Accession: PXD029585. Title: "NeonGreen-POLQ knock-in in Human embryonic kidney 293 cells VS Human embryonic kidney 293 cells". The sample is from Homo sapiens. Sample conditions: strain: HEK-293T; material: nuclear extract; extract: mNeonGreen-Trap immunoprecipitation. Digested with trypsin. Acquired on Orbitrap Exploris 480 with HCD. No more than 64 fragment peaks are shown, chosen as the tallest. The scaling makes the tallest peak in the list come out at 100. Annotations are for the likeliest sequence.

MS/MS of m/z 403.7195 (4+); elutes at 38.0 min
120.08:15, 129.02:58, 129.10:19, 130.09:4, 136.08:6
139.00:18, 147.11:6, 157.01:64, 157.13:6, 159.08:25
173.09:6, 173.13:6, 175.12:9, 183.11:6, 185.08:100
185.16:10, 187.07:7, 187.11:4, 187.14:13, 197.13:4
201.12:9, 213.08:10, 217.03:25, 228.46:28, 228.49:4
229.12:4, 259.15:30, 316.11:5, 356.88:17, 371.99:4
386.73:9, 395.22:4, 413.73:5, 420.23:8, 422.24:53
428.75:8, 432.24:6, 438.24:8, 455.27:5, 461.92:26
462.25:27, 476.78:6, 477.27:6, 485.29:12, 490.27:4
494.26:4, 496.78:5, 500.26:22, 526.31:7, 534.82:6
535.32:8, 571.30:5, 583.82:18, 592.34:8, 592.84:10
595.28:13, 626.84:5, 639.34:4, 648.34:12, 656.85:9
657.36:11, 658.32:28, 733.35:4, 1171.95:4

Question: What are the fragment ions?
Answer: 462.25 is y12+++ M+1, 461.92 is y12+++, 500.26 is y13+++, 583.82 is y10-NH3++, 356.88 is y9+++, 648.34 is y11-NH3++, 485.29 is y8++, 657.36 is y11++ M+1, 592.84 is y10++ M+1, 201.12 is a2, 656.85 is y11++, 175.12 is y1, 428.75 is y7++, 420.23 is y7-NH3++, 592.34 is y10++, 438.24 is y11+++, 535.32 is y9++ M+1, 526.31 is y9-NH3++, 476.78 is y8-NH3++, 534.82 is y9++, 316.11 is internal DAE, 395.22 is y10+++, 229.12 is b2

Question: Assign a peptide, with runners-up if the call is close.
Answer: LDAEDVIGSRRQPR
Certainty: confident, 99%